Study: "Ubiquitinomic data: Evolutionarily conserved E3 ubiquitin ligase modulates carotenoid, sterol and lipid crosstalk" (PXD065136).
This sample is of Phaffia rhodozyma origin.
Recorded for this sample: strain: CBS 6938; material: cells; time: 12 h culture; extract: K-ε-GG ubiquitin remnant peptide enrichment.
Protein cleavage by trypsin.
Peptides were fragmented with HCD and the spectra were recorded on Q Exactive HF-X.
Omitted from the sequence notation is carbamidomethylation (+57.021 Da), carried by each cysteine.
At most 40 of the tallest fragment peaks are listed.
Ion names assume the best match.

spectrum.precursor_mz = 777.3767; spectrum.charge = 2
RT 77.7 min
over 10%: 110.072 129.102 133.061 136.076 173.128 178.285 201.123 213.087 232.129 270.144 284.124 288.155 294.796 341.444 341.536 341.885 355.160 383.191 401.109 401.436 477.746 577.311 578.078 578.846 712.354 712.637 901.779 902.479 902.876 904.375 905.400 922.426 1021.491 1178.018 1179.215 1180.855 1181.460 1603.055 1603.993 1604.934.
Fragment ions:
y1+	133.061
Y immonium	136.076
y2+	232.129
b3-H2O+	270.144
b3+	288.155
b9-NH3+	905.400
b9+	922.426
b10+	1021.491
Sequence: TSVTNAANYVAETVN [0.90]
Modified residues: none
Theoretical neutral mass: 1552.7369 Da
Protein's organism: Phaffia rhodozyma
Measured neutral mass: 1552.739 Da
Specificity: one end was not made by the enzyme